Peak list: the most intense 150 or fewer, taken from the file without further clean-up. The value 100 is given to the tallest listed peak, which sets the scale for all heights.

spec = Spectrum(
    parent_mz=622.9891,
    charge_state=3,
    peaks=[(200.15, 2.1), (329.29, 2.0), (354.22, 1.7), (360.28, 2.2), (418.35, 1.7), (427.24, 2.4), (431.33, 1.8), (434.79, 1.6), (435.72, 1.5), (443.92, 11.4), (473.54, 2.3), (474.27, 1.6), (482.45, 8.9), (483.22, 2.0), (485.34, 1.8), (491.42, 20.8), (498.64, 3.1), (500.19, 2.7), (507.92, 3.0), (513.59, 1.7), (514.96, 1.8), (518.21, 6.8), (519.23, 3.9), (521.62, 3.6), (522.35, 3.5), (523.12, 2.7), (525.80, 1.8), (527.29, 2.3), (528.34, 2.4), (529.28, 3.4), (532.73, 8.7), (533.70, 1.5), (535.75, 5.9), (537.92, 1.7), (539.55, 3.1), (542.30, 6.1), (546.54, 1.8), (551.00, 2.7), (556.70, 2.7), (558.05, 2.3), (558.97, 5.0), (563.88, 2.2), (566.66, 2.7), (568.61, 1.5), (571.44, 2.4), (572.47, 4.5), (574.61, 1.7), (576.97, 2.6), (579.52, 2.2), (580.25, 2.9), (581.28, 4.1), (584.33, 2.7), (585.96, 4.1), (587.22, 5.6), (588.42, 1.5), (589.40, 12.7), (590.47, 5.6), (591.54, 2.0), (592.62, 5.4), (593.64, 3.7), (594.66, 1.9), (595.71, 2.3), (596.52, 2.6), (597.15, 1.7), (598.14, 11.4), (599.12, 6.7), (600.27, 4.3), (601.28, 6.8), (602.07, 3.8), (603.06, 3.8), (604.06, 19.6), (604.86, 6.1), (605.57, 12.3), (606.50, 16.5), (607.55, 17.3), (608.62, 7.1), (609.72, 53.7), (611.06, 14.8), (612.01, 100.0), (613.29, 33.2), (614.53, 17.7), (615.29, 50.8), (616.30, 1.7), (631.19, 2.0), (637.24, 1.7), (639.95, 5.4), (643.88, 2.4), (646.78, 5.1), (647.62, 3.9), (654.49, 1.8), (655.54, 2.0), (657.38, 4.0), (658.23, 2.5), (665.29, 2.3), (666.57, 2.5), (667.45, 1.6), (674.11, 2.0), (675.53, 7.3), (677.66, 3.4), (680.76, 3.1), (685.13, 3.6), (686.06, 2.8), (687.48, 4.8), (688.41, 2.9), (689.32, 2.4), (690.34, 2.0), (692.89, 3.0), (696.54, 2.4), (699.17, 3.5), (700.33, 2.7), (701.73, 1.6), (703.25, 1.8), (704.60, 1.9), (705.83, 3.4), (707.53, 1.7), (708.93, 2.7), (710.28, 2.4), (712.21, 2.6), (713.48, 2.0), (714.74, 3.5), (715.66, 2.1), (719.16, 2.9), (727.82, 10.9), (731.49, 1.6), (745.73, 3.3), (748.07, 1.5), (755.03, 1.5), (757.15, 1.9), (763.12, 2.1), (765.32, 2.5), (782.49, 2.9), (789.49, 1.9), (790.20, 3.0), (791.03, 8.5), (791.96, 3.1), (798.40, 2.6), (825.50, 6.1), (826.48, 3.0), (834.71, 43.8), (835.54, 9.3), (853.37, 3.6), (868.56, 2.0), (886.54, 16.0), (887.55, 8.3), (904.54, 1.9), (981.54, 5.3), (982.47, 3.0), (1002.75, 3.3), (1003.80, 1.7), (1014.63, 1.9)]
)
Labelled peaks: 834.71 y17²⁺, 491.42 b9²⁺, 886.54 y10, 589.40 y7, 443.92 y10²⁺, 482.45 b9-H2O²⁺ or b5-H2O, 791.03 y16²⁺, 887.55 y10 13C, 981.54 b9, 982.47 b9 13C, 360.28 y4, 200.15 b2
Match: AQSGRQPQQPTVASAAGGR
Certainty: very strong, 99%
Next best: nothing close
Modified residues: none | Precursor error: -0.1 ppm | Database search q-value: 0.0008 | Species: Chlamydomonas reinhardtii | Neutral mass: 1865.945 Da | Stretches of unproven order: A1-Q2, G4-Q9, P10-V12, A13-A15, A16-R19

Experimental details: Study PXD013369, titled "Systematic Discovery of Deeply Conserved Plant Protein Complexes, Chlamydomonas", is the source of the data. Sampled organism(s): Chlamydomonas reinhardtii. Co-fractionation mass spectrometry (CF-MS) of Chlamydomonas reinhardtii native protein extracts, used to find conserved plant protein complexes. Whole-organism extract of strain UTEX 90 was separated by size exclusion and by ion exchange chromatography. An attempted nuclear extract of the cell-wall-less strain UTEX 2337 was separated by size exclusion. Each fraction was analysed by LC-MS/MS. Experimental condition: run type: fraction series; strain: UTEX 2337 (cell wall-less); material: whole cells; extract: nuclear extract (CelLytic PN kit); method: size exclusion fractionation (BioSep-SEC-s4000), Orbitrap Fusion; fraction: 27. Digestion of the proteins employed trypsin. Fragment masses are of low resolution, good to about 0.5 m/z.